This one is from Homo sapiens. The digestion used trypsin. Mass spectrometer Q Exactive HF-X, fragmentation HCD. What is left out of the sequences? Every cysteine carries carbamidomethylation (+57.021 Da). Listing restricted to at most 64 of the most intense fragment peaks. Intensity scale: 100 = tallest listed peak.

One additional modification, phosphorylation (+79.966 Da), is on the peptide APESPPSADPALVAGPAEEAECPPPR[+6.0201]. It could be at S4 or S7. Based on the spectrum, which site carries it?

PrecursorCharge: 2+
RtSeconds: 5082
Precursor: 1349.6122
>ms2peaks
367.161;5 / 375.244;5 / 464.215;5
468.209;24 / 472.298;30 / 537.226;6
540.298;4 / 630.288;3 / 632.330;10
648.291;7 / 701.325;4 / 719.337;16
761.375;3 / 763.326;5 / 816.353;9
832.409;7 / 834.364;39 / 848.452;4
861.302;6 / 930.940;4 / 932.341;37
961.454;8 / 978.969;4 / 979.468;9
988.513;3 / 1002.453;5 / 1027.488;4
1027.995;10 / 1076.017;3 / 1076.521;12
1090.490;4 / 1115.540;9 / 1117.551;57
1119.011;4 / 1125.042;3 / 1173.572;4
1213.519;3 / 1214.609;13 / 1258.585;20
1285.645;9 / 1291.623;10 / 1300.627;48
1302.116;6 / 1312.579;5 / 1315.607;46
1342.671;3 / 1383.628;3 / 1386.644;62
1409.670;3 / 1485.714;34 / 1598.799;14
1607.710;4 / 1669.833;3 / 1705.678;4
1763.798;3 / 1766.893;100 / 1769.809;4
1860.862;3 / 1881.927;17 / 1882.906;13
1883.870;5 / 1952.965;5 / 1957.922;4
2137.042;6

There is a fit between y22++ at 1117.551 and y21 at 2137.042 and S4, and none between y22++ at 1117.551 and y21 at 2137.042 and S7. So it is S4: APES[+79.9663]PPSADPALVAGPAEEAECPPPR[+6.0201].

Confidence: secure, 99%
Peak labels: 367.161: b4-H3PO4, 375.244: y3, 464.215: b5-H3PO4, 468.209: int. PPSAD, 472.298: y4, 632.330: y5, 719.337: b8-H3PO4, 761.375: y6, 832.409: y7, 834.364: b9-H3PO4, 932.341: b9, 961.454: y8, 1002.453: b11-H3PO4, 1090.490: y9, 1115.540: b12-H3PO4, 1117.551: y22++, 1213.519: b12, 1214.609: b13-H3PO4, 1258.585: y11, 1285.645: b14-H3PO4, 1300.627: precursor-H3PO4++, 1312.579: b13, 1315.607: y12, 1342.671: b15-H3PO4, 1383.628: b14, 1386.644: y13, 1485.714: y14, 1598.799: y15, 1669.833: y16, 1766.893: y17, 1881.927: y18, 1952.965: y19, 2137.042: y21